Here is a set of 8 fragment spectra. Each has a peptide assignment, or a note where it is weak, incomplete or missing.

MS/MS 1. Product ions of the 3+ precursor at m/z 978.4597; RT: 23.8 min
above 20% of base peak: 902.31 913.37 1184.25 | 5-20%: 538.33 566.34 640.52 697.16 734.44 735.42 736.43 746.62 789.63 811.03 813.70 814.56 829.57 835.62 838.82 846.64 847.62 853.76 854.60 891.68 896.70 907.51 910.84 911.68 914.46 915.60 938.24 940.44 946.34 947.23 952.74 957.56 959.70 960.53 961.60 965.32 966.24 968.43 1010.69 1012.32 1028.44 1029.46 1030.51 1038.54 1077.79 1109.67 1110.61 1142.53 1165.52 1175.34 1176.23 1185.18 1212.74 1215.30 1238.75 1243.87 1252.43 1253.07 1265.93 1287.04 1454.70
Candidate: LDSLHPDLIYNVSWNHNGSLFCSACK (90%)
Precursor neutral mass: 2932.357 Da
Marked peaks: 965.32 y17 2+ | 1184.25 y21 2+ | 1253.07 y22 2+ | 566.34 b5 | 1038.54 b18 2+

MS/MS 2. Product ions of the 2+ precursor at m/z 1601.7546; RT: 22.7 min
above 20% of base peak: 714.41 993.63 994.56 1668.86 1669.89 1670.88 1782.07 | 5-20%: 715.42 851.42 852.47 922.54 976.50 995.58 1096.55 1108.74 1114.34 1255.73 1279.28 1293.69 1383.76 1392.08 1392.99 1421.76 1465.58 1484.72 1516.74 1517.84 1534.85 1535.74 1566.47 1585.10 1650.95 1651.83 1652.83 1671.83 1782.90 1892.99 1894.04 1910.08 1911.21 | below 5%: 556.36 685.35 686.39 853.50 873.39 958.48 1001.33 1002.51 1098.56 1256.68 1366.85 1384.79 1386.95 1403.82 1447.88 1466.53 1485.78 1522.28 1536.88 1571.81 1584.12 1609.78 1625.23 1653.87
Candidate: AAMFPETLDEGMQIPSTQFDAAHPTNVQR (99%)
Monoisotopic mass: 3201.4859 Da
Cleavages seen: 15 of 28
Precursor neutral mass: 3201.495 Da
Residues whose order the peaks leave open: A2-M3, F4-D9, E10-M12, P24-R29
Marked peaks: 714.41 y6 | 851.42 y7 | 922.54 y8 | 993.63 y9 | 1108.74 y10 | 1255.73 y11 | 1383.76 y12 | 1484.72 y13 | 1571.81 y14 | 1668.86 y15 | 1782.07 y16 | 1910.08 y17 | 1114.34 y20 2+ | 1465.58 y26 2+ | 1566.47 y28 2+ | 976.50 b9 | 1293.69 b12 | 1421.76 b13 | 1534.85 b14 | 1366.85 y12-NH3 | 1650.95 y15-H2O | 1651.83 y15-NH3 | 1892.99 y17-NH3 | 958.48 b9-H2O | 1403.82 b13-H2O | 1516.74 b14-H2O | 1517.84 b14-NH3 | 715.42 y6 isotope | 852.47 y7 isotope | 994.56 y9 isotope | 1256.68 y11 isotope | 1384.79 y12 isotope | 1485.78 y13 isotope | 1535.74 b14 isotope | 1652.83 y15-NH3 isotope | 1669.89 y15 isotope | 1782.90 y16 isotope | 1894.04 y17-NH3 isotope | 1911.21 y17 isotope

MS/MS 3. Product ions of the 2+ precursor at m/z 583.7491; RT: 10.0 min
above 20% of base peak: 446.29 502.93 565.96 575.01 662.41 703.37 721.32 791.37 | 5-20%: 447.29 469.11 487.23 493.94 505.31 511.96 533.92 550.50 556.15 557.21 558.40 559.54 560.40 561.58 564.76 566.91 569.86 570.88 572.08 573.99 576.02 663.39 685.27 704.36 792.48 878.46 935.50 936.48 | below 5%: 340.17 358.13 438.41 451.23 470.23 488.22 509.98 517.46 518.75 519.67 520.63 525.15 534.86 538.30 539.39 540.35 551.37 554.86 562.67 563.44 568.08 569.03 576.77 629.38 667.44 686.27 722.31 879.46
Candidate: SGSGSESEPSSR (99%)
Monoisotopic mass: 1165.4847 Da
Cleavages seen: 6 of 11
Precursor neutral mass: 1165.484 Da
Residues whose order the peaks leave open: S1-G2, S7-E8, P9-R12
Marked peaks: 446.29 y4 | 662.41 y6 | 791.37 y7 | 878.46 y8 | 935.50 y9 | 511.96 y10 2+ | 505.31 b6 | 721.32 b8 | 502.93 y10-H2O 2+ | 358.13 b5-H2O | 487.23 b6-H2O | 703.37 b8-H2O | 575.01 prec-H2O 2+ | 447.29 y4 isotope | 488.22 b6-H2O isotope | 663.39 y6 isotope | 704.36 b8-H2O isotope | 722.31 b8 isotope | 792.48 y7 isotope | 879.46 y8 isotope | 936.48 y9 isotope

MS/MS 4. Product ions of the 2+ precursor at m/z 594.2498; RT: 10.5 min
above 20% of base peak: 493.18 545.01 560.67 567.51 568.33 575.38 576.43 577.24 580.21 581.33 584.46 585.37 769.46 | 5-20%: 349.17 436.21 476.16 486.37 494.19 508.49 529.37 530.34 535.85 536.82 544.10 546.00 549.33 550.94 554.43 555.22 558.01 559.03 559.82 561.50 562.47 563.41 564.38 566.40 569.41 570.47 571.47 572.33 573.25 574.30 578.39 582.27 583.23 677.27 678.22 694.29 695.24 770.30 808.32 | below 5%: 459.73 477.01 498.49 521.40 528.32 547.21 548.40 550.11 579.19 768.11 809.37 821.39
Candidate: ESYNNSGSSSR (99%)
Monoisotopic mass: 1186.4851 Da
Cleavages seen: 7 of 10
Precursor neutral mass: 1186.485 Da
Residues whose order the peaks leave open: E1-S2, S9-R11
Marked peaks: 349.17 y3 | 436.21 y4 | 493.18 y5 | 580.21 y6 | 694.29 y7 | 808.32 y8 | 486.37 y9 2+ | 821.39 b8-H2O | 677.27 b6-H2O or y7-NH3 | 809.37 y8 isotope

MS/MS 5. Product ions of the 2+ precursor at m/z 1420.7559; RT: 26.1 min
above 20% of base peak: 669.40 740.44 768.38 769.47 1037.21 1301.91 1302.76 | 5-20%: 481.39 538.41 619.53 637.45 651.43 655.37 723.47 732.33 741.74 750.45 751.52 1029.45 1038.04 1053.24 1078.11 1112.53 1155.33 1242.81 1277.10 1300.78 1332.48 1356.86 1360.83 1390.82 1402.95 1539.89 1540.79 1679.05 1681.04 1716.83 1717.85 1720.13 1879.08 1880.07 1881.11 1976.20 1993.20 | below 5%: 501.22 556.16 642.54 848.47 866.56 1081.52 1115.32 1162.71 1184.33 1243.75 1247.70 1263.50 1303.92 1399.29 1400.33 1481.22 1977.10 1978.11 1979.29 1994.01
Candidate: ISSLMHVPPSLFTEPNEISQYLPIK (99%)
Monoisotopic mass: 2839.4830 Da
Cleavages seen: 11 of 24
Precursor neutral mass: 2839.497 Da
Residues whose order the peaks leave open: I1-M5, S10-L11, T13-E14, P15-E17, S19-L22, P23-K25
Marked peaks: 1301.91 y11 | 1679.05 y14 | 1879.08 y16 | 1976.20 y17 | 1037.21 y18 2+ | 1155.33 y20 2+ | 669.40 b6 | 768.38 b7 | 1162.71 b11 | 655.37 b12 2+ | 1539.89 b14 | 1880.07 b17 | 1993.20 b18 | 1242.81 b22 2+ | 651.43 b6-H2O | 750.45 b7-H2O | 740.44 a7 | 769.47 b7 isotope | 1302.76 y11 isotope | 1540.79 b14 isotope | 1881.11 b17 isotope | 1977.10 y17 isotope | 1994.01 b18 isotope

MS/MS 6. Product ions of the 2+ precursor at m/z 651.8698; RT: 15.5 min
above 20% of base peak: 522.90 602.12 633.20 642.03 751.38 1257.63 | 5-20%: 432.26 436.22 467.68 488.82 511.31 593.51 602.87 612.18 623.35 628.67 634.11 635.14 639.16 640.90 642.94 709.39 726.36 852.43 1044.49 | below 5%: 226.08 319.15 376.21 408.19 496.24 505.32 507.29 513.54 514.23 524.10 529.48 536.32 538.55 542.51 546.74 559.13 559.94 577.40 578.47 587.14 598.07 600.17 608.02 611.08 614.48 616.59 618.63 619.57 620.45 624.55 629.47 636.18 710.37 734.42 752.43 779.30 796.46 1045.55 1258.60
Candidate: no confident match
Precursor neutral mass: 1301.725 Da

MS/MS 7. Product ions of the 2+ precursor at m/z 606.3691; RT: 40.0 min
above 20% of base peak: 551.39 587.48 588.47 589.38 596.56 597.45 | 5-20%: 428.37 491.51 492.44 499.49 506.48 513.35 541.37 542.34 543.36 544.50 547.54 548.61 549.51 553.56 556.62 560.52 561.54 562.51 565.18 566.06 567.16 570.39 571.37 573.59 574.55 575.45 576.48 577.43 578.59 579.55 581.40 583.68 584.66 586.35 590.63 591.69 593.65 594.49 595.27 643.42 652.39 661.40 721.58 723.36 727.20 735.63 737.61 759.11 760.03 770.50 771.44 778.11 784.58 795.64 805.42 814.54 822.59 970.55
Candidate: unassigned
Precursor neutral mass: 1210.724 Da

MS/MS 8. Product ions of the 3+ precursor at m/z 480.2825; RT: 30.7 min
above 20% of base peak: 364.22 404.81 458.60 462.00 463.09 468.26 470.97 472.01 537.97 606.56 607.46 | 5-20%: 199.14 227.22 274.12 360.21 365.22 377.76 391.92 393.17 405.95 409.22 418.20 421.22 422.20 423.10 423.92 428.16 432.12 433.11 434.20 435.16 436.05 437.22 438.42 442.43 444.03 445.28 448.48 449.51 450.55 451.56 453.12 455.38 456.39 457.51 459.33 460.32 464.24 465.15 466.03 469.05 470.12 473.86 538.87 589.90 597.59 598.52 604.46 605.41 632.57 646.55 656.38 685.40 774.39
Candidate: unassigned
Precursor neutral mass: 1437.826 Da

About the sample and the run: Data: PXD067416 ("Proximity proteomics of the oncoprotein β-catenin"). Sample: Homo sapiens. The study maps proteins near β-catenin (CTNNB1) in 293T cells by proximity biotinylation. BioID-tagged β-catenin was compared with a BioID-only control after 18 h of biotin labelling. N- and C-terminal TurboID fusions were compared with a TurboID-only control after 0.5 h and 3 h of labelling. The peptides come from proteins digested with trypsin. The peptide ions were fragmented by CID; the mass spectrometer was LTQ Orbitrap Velos. Low-resolution MS/MS; allow 0.5 m/z on fragment masses.